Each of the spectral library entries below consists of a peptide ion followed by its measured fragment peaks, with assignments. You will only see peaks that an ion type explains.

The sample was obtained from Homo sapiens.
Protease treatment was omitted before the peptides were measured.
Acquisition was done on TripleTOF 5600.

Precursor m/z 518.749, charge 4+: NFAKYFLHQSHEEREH
(234.126 100) <a2>
(262.121 26) <b2>
(441.228 21) <y3>
(526.236 25) <y8²⁺>
(570.269 33) <y4>
(604.292 45) <y14³⁺>
(604.635 21) <y14³⁺ 13C>
(699.297 21) <y5>
(724.833 16) <y11²⁺>
(836.368 24) <y6>
(923.400 35) <y7>
(1033.459 13) <y8-H2O>
(1051.461 27) <y8>
(1170.494 13) <y9-H2O>
(1188.524 61) <y9>
(1301.599 28) <y10>
(1448.696 30) <y11>
(1611.719 59) <y12>
(1739.822 20) <y13>
ID confidence: almost certain, 99%